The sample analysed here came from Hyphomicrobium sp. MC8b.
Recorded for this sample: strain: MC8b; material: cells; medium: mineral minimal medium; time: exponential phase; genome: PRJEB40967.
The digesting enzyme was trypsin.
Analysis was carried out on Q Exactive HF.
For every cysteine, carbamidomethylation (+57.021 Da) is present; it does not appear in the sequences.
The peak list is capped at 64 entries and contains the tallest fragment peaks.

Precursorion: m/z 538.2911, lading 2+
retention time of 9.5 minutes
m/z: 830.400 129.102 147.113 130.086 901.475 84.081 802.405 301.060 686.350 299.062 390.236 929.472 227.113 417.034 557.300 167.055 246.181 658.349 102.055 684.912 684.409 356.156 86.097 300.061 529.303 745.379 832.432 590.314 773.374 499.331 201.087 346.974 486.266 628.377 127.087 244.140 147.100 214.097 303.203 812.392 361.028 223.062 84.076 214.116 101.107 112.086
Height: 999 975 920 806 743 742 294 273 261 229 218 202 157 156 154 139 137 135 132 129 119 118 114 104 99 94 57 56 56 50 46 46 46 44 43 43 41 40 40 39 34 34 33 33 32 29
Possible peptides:
1. SREIAESGVK, 99%
Monoisotopic mass: 1074.5669 Da; Error: +0.7 ppm; Share of listed intensity explained: 82%; Backbone bonds with an ion: 7 of 9; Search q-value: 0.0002; Precursor neutral mass: 1074.568 Da
Explained peaks: y1+ = 147.113, y2+ = 246.181, y3+ = 303.203, y4+ = 390.236, y6+ = 590.314, y8+ = 832.432, b2+ = 244.140, b4+ = 486.266, b5+ = 557.300, b6+ = 686.350, b7+ = 773.374, b8+ = 830.400, b9+ = 929.472, y1-H2O+ = 129.102, y1-NH3+ = 130.086, b2-NH3+ = 227.113, b3-NH3+ = 356.156, b8-H2O+ = 812.392, a6+ = 658.349, a7+ = 745.379, a8+ = 802.405, a9+ = 901.475, internal AE = 201.087, K-NH3 immonium = 84.081, L/I immonium = 86.097, K immonium = 101.107, E immonium = 102.055, R-NH3 immonium = 112.086